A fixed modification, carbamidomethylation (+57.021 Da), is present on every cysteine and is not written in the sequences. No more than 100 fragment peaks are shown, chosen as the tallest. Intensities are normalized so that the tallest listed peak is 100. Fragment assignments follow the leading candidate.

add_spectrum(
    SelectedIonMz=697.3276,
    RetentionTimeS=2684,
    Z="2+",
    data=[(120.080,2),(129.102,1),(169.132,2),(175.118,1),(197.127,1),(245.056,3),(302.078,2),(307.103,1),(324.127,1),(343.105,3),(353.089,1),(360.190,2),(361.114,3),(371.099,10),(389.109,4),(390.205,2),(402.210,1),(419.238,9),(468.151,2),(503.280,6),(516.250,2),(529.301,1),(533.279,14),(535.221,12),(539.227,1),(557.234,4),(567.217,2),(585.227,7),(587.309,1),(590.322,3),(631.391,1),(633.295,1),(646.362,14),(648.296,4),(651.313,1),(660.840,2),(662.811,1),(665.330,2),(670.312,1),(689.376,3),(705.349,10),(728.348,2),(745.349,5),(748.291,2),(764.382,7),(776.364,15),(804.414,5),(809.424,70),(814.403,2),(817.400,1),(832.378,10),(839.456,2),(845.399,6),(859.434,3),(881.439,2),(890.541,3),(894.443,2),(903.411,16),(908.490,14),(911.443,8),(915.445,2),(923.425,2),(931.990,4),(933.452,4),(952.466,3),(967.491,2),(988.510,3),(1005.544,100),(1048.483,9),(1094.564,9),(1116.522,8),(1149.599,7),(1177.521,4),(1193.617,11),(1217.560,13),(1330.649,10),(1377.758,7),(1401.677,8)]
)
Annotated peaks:
ion	m/z
immonium F	120.080
internal PV-CO	169.132
y1	175.118
internal PV	197.127
b2	245.056
b3	302.078
internal PVY	360.190
a4	361.114
b4-H2O	371.099
b4	389.109
y3-NH3	402.210
y3	419.238
b5-H2O	468.151
y8++	503.280
y4-NH3	516.250
y4	533.279
a6	557.234
b6-H2O	567.217
b6	585.227
y5	646.362
p-CH4SO++	665.330
b7	748.291
y6	809.424
y7	908.490
y8-NH3	988.510
y8	1005.544
y10	1149.599
Top hit: M(+15.99)N(-17.03)GSPVYLNPFR (90%)
Formula: C63H92N16O18S
Monoisotopic mass: 1392.6496 Da
Intensity explained: 55%
Backbone bonds with an ion: 9 of 11
Neutral mass: 1392.641 Da

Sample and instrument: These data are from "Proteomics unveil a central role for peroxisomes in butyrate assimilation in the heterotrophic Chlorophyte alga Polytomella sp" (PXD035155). The sample is from Polytomella sp. SAG 198.80. Conditions of this sample: strain: SAG 198.80; material: cells; medium: HAP medium with acetate (1 gC/L); time: exponential growth phase. Proteolytic enzyme: trypsin. Acquisition was done on Q Exactive HF.